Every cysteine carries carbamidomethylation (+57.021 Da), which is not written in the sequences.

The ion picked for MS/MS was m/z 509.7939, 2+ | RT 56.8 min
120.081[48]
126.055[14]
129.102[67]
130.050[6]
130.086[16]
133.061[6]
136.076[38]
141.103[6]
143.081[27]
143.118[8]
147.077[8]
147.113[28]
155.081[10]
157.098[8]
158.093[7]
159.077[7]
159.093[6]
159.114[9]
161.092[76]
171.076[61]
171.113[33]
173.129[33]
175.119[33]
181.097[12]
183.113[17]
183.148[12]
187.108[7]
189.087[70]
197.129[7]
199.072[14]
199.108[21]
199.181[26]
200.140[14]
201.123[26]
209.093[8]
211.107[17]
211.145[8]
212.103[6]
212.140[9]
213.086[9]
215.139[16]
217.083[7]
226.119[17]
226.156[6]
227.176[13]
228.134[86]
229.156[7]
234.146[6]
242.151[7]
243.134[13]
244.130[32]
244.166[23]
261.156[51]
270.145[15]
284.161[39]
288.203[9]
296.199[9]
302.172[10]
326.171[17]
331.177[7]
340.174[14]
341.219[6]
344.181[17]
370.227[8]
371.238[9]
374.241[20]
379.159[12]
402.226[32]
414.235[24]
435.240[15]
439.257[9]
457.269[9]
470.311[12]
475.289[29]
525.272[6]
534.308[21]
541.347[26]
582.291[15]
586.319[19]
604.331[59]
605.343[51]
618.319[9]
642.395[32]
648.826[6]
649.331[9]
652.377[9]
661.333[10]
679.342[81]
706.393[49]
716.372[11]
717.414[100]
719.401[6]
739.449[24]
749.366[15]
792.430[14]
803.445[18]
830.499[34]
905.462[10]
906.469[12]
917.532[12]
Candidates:
1) TSILETLNK, probability 0.99
Monoisotopic mass: 1017.5706 Da | Precursor error: +2.6 ppm | Explained intensity: 36% | Cleavages seen: 8 of 8 | Measured neutral mass: 1017.573 Da | Residues the ladder does not order: none
Peak assignments:
717.41 → y6
161.09 → a2
189.09 → b2
129.10 → y1-18
171.08 → b2-18
604.33 → y5
261.16 → y2
284.16 → b3-18
830.50 → y7
244.13 → y2-17
475.29 → y4
147.11 → y1
374.24 → y3
586.32 → y5-18
326.17 → int LET-18
344.18 → int LET
130.09 → y1-17
917.53 → y8
302.17 → b3
457.27 → int ILET

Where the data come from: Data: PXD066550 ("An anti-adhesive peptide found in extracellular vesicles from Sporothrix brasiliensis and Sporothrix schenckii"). Origin (species): Sporothrix sp. The proteins underwent trypsin digestion. Fragmentation: HCD; instrument: Orbitrap Exploris 480.